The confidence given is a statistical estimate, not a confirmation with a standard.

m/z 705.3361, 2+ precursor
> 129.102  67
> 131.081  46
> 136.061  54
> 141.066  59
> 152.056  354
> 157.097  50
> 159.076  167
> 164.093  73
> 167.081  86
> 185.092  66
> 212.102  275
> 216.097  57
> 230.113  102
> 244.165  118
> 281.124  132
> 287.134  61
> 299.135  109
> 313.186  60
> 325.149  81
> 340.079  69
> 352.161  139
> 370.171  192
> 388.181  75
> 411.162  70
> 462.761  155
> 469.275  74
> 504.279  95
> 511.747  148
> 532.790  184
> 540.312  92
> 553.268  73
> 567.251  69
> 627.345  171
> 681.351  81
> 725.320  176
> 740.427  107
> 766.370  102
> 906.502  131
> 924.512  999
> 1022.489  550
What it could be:
1. ASAGTPSLSAGVS(+79.97)PK	0.99
PTMs: phosphorylation on S13; Precursor error: -1.6 ppm; Share of listed intensity explained: 72%; Backbone bonds with an ion: 8 of 14; Taxon: Homo sapiens; Order not shown by the fragments: A1-S2, P6-L8, S9-A10, G11-V12, P14-K15
Fragment annotation:
mz,ion
244.165,y2
411.162,y3
567.251,y5
725.320,y7
1022.489,y10
511.747,y10++
159.076,b2
230.113,b3
287.134,b4
388.181,b5
129.102,y1-H2O
313.186,y3-H3PO4
469.275,y5-H3PO4
540.312,y6-H3PO4
627.345,y7-H3PO4
740.427,y8-H3PO4
924.512,y10-H3PO4
462.761,y10-H3PO4++
553.268,y11-H2O++
141.066,b2-H2O
212.102,b3-H2O
370.171,b5-H2O
131.081,a2
157.097,int(GV)
167.081,int(PS-H2O)
185.092,int(PS)
216.097,int(SAG)

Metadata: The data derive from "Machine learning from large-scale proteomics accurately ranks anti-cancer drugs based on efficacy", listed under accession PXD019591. The sample comes from Homo sapiens. Proteins were cut into peptides with trypsin. The instrument in this experiment was Q Exactive Plus.